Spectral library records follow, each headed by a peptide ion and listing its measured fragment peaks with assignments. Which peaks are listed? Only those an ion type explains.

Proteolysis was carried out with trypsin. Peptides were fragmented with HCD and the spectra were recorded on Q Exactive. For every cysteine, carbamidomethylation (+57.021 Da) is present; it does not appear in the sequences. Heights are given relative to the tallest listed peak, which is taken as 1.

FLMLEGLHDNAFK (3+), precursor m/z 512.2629
1013.47 <0.01> = y(9)-NH3+
901.45 <0.06> = y(8)+
731.34 <0.08> = y(6)+
638.31 <0.02> = y(11)++ isotope
637.81 <0.02> = y(11)++
594.29 <0.04> = y(5)+
572.29 <0.03> = y(10)++
515.75 <0.03> = y(9)++
506.75 <0.03> = y(9)-H2O++
479.26 <0.04> = y(4)+
451.23 <0.03> = y(8)++
438.17 <0.02> = int(HDNA)
431.19 <0.01> = int(MLEG)
367.14 <0.01> = int(HDN)
366.18 <0.04> = y(6)++
300.16 <0.03> = int(LEG)
294.18 <0.04> = y(2)+
261.16 <0.10> = b(2)+
253.09 <0.02> = int(HD)
245.13 <0.09> = int(LM)
243.13 <0.02> = int(LE)
233.16 <0.35> = a(2)+
217.14 <0.29> = int(LM-CO)
215.14 <0.03> = int(LE-CO)
187.07 <0.01> = int(EG)
147.11 <0.09> = y(1)+
130.09 <0.08> = y(1)-NH3+
129.10 <0.08> = y(1)-H2O+
120.08 <1.00> = imm. F
110.07 <0.08> = imm. H
104.05 <0.09> = imm. M
102.06 <0.01> = imm. E
Match probability: 0.99

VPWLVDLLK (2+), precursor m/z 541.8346
983.58 <0.15> = y(8)+
886.53 <0.71> = y(7)+
724.39 <0.08> = int(PWLVDL)
710.38 <0.04> = b(6)+
700.46 <1.00> = y(6)+
611.31 <0.21> = int(PWLVD)
587.37 <0.39> = y(5)+
514.26 <0.10> = int(WLVD)
496.29 <0.08> = b(4)+
492.30 <1.00> = y(8)++
488.30 <0.24> = y(4)+
468.30 <0.03> = a(4)+
441.27 <0.21> = int(LVDL)
435.26 <0.06> = y(7)-NH3++
397.22 <0.33> = int(PWL)
383.21 <0.08> = b(3)+
373.28 <0.33> = y(3)+
342.20 <0.08> = int(DLL)
328.18 <0.44> = int(LVD)
300.17 <0.17> = int(WL)
284.14 <0.87> = int(PW)
272.17 <0.19> = int(WL-CO)
260.20 <0.25> = y(2)+
256.14 <0.66> = int(PW-CO)
242.19 <0.07> = y(2)-H2O+
229.12 <0.07> = int(DL)
227.17 <0.06> = int(LL)
201.12 <0.09> = int(DL-CO)
199.18 <0.06> = int(LL-CO)
197.13 <0.35> = b(2)+
169.13 <0.51> = a(2)+
159.09 <0.57> = imm. W
147.11 <0.68> = y(1)+
130.09 <0.50> = y(1)-NH3+
129.10 <0.44> = y(1)-H2O+
Match probability: 0.99